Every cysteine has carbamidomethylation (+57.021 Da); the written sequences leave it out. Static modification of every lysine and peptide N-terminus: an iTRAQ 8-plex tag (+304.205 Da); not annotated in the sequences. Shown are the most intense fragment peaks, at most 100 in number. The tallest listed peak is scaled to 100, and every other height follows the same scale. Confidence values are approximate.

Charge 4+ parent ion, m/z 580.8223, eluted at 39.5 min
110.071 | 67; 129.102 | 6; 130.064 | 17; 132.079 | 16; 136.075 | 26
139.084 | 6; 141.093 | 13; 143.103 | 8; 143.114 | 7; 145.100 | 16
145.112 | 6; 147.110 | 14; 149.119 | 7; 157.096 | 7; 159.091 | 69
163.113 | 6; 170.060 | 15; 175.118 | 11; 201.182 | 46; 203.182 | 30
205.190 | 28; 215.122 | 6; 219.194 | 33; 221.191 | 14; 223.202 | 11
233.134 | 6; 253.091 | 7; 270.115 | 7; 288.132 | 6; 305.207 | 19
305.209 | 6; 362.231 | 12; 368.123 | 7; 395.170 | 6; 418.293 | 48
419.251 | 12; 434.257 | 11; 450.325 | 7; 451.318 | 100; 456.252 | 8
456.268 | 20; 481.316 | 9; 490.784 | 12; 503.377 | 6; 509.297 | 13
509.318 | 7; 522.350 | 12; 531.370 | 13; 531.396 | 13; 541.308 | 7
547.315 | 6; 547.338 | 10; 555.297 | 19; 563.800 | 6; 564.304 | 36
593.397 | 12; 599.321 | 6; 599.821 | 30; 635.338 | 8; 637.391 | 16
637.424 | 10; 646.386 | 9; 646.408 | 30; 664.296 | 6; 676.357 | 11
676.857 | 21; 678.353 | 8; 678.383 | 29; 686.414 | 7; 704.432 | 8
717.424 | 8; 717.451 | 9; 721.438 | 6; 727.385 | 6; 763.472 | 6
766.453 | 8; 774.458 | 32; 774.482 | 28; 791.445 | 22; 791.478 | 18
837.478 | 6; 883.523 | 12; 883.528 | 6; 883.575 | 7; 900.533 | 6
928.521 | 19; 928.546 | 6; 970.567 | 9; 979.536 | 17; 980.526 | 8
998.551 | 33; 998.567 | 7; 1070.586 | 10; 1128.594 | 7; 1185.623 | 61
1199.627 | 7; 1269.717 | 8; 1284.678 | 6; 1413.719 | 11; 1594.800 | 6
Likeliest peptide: LIDAGHSEAATIAEWK (0.99)
Modifications: only the fixed ones | Elemental formula: C90[13C]14H166N26[15N]2O31 | Explained intensity: 38% | Bonds covered: 13 of 15 | Precursor neutral mass: 2319.260 Da
Matched peaks: imm(H) 110.071, imm(W) 159.091, b1 418.293, y1 451.318, b6^2 456.268, b7-H2O^2 490.784, a2 503.377, b8-H2O^2 555.297, b8^2 564.304, b9^2 599.821, b10^2 635.338, y2 637.391, b3 646.408, b11-H2O^2 676.857, b4 717.451, y3 766.453, b5 774.458, y4 837.478, a7 970.567, b7 998.551

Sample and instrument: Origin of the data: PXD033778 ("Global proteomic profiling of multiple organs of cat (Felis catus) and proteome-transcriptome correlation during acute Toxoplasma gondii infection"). Material from Felis catus was analysed. The sample: time: 7 days post-infection. Proteins were cut into peptides with trypsin. The instrument was TripleTOF 5600.